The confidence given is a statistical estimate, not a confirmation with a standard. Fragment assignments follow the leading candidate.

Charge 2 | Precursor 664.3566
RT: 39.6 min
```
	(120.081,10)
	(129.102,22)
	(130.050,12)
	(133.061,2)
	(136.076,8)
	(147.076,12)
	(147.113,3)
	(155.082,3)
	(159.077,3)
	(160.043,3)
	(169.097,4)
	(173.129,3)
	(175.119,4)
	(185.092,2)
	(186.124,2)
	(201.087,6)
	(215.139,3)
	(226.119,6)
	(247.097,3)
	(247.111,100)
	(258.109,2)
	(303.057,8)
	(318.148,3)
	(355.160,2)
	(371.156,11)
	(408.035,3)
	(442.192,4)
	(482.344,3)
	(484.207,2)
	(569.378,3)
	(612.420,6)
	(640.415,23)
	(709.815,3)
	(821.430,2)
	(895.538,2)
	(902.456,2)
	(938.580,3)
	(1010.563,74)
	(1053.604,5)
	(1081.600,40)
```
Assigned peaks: 247.111 -> y2, 318.148 -> y3, 482.344 -> b4, 569.378 -> b5, 640.415 -> b6, 895.538 -> b9, 1010.563 -> b10, 1081.600 -> b11, 612.420 -> a6, 1053.604 -> a11, 159.077 -> int SA, 169.097 -> int AP, 185.092 -> int PS, 258.109 -> int ADA, 355.160 -> int ADAP, 371.156 -> int PSAD, 442.192 -> int PSADA
Rank 1: RVIISAPSADAPM
ID confidence: 99%
Chemical formula: C57H98N16O18S
Theoretical neutral mass: 1326.6966 Da
Matched intensity: 70%
Cleavages seen: 6 of 12
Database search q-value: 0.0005
Protein: Glyceraldehyde-3-phosphate dehydrogenase (GAPDH, P04406)
Protein positions: 118-130
Species: Homo sapiens

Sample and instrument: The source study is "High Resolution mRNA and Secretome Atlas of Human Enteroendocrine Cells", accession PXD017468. The origin of the sample is Homo sapiens. Experimental condition: material: organoid conditioned medium; treatment: forskolin; dose: 10 µM; time: 24 h secretion after 5 days differentiation; extract: 10 kDa filtrate, endogenous peptides. Digestion was done with trypsin. Mass spectrometer Q Exactive HF, fragmentation HCD.